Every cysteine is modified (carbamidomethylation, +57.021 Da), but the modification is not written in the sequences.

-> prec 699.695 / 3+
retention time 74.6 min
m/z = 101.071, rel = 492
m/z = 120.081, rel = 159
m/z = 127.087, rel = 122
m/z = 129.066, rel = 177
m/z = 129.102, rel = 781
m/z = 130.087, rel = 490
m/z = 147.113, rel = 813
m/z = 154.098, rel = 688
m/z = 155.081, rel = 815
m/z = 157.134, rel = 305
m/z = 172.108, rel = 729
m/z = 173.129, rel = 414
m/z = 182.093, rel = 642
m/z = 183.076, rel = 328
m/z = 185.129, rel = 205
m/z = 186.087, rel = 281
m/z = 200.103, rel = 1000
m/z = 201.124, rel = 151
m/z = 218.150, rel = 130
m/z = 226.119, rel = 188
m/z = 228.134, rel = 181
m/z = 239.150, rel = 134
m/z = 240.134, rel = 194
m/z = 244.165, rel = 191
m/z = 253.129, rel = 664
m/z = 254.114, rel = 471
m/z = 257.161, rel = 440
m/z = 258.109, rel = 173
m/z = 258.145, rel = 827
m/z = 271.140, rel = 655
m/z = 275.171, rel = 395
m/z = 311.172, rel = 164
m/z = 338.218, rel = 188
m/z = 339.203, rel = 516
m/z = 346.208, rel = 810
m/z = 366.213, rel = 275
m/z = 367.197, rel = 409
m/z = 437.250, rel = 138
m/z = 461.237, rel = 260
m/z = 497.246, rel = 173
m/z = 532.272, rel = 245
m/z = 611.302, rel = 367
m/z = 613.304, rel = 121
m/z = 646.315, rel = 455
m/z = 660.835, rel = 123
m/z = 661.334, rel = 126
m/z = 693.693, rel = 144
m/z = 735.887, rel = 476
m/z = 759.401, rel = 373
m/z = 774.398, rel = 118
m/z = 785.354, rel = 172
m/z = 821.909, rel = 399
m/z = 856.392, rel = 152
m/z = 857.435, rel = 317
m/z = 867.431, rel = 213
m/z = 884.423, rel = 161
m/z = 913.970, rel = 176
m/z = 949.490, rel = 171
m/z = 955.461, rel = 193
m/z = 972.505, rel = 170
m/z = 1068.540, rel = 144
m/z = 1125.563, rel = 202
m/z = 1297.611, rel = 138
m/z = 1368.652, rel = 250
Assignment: QAALAGN(+0.98)DRNINVLNADAQK (fairly high, 95%)
Modified residues: deamidation on N7
Molecular formula: C86H145N29O32
Explained intensity: 74%
From protein: Golgi membrane protein 1 (Golm1, Q91XA2)
Species: Mus musculus
Precursor neutral mass: 2096.063 Da
Ions assigned: y1 (147.11), y2 (275.17), y3 (346.21), y4 (461.24), y5 (532.27), y6 (646.32), y7 (759.40), y9 (972.51), y13^2 (735.89), y15^2 (821.91), y16^2 (857.44), y17^2 (913.97), y18^2 (949.49), b2 (200.10), b3 (271.14), b11 (1125.56), y1-18 (129.10), y1-17 (130.09), y2-18 (257.16), y2-17 (258.15), b2-18 (182.09), b2-17 (183.08), b3-18 (253.13), b3-17 (254.11), b4-18 (366.21), b4-17 (367.20), b5-18 (437.25), b12-18^2 (611.30), b13-18^2 (660.84), b13-17^2 (661.33), b15-18^2 (774.40), b17-18^2 (867.43), a1 (101.07), a2 (172.11), p-18^3 (693.69), int(AG) (129.07), int(AL-28) (157.13), int(AL) (185.13), int(NA) (186.09), int(NI) (228.13), int(ADA) (258.11)

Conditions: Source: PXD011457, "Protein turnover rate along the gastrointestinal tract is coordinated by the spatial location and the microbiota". Material from Mus musculus was analysed. Conditions of this sample: fraction: SAX fraction pH 11. Digest: trypsin. Ions fragmented via HCD.